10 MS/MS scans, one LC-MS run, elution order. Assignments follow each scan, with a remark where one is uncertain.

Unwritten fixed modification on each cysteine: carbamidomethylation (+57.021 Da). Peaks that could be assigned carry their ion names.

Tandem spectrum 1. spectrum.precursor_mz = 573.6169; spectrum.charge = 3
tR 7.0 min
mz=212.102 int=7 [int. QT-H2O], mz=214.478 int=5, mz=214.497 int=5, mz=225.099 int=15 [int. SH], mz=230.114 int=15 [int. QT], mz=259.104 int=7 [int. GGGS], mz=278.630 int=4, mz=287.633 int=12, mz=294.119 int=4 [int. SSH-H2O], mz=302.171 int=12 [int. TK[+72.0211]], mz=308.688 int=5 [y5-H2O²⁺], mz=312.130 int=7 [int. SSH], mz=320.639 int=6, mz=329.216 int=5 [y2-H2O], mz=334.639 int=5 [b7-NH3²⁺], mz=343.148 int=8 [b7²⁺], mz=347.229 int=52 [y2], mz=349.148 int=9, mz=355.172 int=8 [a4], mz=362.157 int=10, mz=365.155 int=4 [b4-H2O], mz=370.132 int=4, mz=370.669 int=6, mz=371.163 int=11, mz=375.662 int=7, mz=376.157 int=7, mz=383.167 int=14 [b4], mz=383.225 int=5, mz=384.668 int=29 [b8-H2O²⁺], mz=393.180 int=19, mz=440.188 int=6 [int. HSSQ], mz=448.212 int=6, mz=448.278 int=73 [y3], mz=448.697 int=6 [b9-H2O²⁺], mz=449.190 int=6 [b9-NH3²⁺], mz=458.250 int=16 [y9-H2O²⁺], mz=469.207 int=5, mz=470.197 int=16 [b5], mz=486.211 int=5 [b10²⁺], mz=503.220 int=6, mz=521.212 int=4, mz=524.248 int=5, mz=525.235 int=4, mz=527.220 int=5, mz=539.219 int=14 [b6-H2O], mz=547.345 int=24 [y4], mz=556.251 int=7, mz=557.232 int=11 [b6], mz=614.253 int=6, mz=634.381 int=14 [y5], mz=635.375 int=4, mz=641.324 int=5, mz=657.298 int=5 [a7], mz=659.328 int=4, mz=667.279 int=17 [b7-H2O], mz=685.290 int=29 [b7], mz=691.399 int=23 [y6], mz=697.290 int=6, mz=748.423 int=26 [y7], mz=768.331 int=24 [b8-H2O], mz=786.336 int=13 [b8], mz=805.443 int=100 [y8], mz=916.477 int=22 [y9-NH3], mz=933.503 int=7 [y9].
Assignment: ASSHSSQTQGGGSVTK[+72.0211]K
Estimated probability: 0.90
Competing matches: none
Error: +3.4 ppm
Protein match: Prelamin-A/C (LMNA, P02545)
Position in protein: 402-418
Species: Homo sapiens

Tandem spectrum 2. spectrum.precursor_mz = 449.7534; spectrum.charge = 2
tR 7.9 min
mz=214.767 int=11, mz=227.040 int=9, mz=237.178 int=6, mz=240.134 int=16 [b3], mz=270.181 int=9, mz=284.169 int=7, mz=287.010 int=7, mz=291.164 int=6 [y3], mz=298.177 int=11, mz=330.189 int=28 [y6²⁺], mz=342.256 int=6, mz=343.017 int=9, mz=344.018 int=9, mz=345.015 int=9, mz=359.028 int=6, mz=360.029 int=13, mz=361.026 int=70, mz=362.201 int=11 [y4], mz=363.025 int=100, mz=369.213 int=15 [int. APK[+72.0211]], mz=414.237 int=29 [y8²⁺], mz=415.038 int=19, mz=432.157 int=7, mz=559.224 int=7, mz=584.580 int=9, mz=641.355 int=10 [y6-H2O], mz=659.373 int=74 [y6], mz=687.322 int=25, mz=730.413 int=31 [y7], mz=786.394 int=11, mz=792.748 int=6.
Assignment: APAPK[+72.0211]ASGK
Estimated probability: 0.85
Competing matches: none
Error: +0.3 ppm
Protein match: Large ribosomal subunit protein eL14 (RPL14, P50914)
Position in protein: 205-213
Species: Homo sapiens

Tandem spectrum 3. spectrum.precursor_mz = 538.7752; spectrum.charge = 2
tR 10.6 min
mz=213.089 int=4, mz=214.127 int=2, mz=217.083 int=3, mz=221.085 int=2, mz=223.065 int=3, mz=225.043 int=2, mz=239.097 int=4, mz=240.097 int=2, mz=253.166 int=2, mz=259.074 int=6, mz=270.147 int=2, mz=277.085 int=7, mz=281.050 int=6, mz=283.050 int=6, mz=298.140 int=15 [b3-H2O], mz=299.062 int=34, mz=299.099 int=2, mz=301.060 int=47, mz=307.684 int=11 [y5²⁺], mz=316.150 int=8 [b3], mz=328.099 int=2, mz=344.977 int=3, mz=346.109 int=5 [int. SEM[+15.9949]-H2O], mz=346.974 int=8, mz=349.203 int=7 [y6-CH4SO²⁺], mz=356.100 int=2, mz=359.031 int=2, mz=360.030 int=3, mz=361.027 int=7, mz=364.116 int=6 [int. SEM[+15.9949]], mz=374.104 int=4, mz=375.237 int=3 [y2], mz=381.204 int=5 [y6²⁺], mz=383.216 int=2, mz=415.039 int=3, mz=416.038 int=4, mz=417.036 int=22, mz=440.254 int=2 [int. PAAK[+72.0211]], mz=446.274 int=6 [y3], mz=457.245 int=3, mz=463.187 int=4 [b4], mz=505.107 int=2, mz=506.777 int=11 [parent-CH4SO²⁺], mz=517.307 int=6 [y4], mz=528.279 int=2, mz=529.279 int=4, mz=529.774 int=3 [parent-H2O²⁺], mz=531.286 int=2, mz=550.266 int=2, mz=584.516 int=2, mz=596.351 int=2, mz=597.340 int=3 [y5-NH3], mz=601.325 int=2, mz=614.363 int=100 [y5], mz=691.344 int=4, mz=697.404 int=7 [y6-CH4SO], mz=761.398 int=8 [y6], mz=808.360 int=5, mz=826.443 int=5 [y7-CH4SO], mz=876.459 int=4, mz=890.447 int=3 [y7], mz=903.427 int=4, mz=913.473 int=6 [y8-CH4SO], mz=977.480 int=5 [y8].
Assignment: VSEM[+15.9949]PAAK[+72.0211]R
Estimated probability: 0.90
Competing matches: none
Error: +2.5 ppm
Protein match: General transcription factor IIF subunit 1 (GTF2F1, P35269)
Position in protein: 414-422
Species: Homo sapiens

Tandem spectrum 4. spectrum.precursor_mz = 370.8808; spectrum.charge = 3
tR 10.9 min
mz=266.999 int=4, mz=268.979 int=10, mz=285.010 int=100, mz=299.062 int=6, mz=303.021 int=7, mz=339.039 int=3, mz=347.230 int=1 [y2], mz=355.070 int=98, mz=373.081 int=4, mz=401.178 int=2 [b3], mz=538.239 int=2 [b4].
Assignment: RDEHLLK[+72.0211]K
Estimated probability: 0.35
Competing matches: none

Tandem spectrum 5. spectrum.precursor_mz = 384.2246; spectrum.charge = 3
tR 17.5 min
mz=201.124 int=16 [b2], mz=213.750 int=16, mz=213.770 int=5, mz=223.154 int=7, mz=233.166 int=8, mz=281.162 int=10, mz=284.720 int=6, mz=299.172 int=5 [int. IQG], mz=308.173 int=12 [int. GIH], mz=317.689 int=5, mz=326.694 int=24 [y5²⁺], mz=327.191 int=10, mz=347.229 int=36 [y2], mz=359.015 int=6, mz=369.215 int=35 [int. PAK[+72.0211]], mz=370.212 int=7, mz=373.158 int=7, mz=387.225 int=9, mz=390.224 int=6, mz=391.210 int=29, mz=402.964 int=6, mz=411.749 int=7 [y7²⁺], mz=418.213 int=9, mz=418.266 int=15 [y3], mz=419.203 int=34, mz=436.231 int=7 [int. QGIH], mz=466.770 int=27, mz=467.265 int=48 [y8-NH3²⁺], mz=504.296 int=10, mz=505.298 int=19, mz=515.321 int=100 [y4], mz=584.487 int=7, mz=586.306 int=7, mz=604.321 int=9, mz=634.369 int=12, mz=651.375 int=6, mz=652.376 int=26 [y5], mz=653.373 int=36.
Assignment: SIQGIHPAK[+72.0211]K
Estimated probability: 0.80
Competing matches: SIQGIHPAKK[+72.0211], 0.10
Protein match: RNA-binding protein 33 (RBM33, Q96EV2)
Position in protein: 1053-1062
Species: Homo sapiens

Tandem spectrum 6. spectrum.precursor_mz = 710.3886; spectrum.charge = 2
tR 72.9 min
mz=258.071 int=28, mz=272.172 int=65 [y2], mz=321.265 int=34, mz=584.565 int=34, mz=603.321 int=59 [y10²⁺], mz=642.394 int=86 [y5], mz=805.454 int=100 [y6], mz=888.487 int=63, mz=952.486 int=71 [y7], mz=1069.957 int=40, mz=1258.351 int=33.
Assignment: TLGPVM[+15.9949]YGK[+72.0211]LPR
Estimated probability: 0.40
Competing matches: none

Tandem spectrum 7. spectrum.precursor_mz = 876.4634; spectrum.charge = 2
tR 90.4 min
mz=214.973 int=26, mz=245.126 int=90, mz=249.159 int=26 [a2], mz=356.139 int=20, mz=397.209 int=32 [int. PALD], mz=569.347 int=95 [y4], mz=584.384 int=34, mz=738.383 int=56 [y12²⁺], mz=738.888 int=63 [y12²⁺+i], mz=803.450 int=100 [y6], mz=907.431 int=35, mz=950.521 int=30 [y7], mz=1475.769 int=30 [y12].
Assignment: YLPALDEFPHPPK[+72.0211]R
Estimated probability: 0.35
Competing matches: none

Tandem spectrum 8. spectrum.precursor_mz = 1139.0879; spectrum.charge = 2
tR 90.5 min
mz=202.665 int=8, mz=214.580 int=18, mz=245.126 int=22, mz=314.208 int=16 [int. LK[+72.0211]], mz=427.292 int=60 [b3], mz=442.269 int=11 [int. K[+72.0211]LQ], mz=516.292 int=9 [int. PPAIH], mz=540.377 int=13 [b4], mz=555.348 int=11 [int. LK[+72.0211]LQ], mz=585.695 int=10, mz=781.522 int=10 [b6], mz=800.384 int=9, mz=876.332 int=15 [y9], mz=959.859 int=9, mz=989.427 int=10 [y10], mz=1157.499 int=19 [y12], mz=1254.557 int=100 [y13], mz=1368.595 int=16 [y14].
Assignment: LLK[+72.0211]LQLQNPPAIHGSGSGSCQ
Estimated probability: 0.40
Competing matches: none

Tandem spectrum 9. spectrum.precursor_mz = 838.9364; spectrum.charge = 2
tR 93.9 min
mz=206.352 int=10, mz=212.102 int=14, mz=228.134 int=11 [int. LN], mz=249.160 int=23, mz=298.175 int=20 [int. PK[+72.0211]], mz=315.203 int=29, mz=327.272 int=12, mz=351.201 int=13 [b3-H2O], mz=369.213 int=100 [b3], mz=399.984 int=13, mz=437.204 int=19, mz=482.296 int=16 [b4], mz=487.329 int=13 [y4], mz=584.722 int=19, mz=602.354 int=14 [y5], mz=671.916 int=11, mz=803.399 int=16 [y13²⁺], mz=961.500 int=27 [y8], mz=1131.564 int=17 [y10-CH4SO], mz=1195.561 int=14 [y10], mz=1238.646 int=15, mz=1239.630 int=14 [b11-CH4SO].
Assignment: APK[+72.0211]ISM[+15.9949]PDFDLNLK
Estimated probability: 0.40
Competing matches: none

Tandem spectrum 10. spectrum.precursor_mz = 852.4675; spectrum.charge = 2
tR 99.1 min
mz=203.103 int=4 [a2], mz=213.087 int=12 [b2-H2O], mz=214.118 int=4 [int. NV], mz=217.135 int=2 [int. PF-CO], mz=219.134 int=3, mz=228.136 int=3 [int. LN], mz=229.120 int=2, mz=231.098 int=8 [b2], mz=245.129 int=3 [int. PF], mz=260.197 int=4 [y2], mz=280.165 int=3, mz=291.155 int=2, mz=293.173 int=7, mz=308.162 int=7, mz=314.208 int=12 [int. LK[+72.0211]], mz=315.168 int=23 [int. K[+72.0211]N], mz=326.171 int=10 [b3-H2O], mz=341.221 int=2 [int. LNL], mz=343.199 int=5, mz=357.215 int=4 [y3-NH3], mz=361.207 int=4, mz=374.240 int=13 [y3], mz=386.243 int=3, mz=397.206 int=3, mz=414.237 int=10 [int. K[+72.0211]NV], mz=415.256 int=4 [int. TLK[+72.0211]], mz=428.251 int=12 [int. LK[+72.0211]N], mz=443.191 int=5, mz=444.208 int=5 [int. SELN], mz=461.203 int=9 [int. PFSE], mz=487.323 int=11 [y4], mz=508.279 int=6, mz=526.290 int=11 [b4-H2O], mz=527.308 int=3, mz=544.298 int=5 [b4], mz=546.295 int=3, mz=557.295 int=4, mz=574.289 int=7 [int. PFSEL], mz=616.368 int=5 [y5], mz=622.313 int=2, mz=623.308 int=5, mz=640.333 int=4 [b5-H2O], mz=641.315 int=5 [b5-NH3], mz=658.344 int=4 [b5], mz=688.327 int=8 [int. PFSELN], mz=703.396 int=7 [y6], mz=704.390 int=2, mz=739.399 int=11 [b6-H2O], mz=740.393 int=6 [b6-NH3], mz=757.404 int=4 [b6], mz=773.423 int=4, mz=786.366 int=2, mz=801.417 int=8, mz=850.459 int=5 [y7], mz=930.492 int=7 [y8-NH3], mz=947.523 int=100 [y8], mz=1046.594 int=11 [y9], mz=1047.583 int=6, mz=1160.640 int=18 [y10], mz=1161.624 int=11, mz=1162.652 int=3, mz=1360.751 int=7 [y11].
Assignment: ETLK[+72.0211]NVPFSELNLK
Estimated probability: 0.90
Competing matches: none
Error: +3.7 ppm
Protein match: Zinc finger protein 638 (ZNF638, Q14966)
Position in protein: 1567-1580
Species: Homo sapiens

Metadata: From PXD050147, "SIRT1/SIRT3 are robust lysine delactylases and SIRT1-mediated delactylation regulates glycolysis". The sample material stems from Homo sapiens. Conditions of this sample: strain: HepG2; material: cells; health: hepatoblastoma; genotype: wild type; extract: lysine lactylation peptide enrichment (pan anti-Kla). Digestion of the proteins employed trypsin. The fragmentation method was HCD, and the measurements were made on Q Exactive HF.